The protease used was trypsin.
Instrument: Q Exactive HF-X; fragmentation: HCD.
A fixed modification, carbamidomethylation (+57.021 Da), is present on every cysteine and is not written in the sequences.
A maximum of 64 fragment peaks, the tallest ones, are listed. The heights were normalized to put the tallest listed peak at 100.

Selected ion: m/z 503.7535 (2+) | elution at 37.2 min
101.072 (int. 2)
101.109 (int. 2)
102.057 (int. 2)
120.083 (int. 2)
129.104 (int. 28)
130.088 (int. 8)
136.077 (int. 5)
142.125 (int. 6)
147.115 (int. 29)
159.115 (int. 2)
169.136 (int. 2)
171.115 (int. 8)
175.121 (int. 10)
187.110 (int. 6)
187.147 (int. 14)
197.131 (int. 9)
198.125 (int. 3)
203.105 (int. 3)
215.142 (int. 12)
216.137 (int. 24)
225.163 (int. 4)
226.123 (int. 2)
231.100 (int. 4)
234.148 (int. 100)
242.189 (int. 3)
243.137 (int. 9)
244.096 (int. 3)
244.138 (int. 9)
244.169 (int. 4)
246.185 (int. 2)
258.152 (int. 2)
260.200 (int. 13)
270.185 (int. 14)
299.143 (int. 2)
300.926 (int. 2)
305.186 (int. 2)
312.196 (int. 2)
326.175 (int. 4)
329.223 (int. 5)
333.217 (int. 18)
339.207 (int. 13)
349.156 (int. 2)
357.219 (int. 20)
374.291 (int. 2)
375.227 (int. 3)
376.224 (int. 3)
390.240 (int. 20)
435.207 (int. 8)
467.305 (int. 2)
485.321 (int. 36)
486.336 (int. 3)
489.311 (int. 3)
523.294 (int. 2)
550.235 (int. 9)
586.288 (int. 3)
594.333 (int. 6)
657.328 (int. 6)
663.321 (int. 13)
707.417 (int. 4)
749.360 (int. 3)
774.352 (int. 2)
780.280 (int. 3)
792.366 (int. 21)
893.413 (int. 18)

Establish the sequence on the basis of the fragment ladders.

The neutral mass calculated from the precursor m/z 503.7535 and charge 2+ is 1005.492 Da.

y ladder from the C-terminus, baseline water + proton = 19.018:
y1 175.121: +156.103 = R
y3 435.207: +260.086 = a gap that may be E + M (this step gives no order)
y4 550.235: +115.028 = D
y5 663.321: +113.086 = L/I
y6 792.366: +129.045 = E
y7 893.413: +101.047 = T
MH+ exceeds the last y ion by 113.09, corresponding to L/I

Partial sequence: LTELD{260.086}R. Leu and Ile weigh the same, so both are written L.

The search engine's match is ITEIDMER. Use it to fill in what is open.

ME accounts for the 260.086 gap (calc. 260.083).
The whole peptide comes to 1005.480 Da, against 1005.492 measured.

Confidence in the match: firm, 99%
Fragment ions:
| m/z | ion |
|---|---|
| 102.057 | E immonium |
| 175.121 | y1 |
| 187.147 | a2 |
| 197.131 | b2-H2O |
| 215.142 | b2 |
| 326.175 | b3-H2O |
| 435.207 | y3 |
| 550.235 | y4 |
| 663.321 | y5 |
| 774.352 | y6-H2O |
| 792.366 | y6 |
| 893.413 | y7 |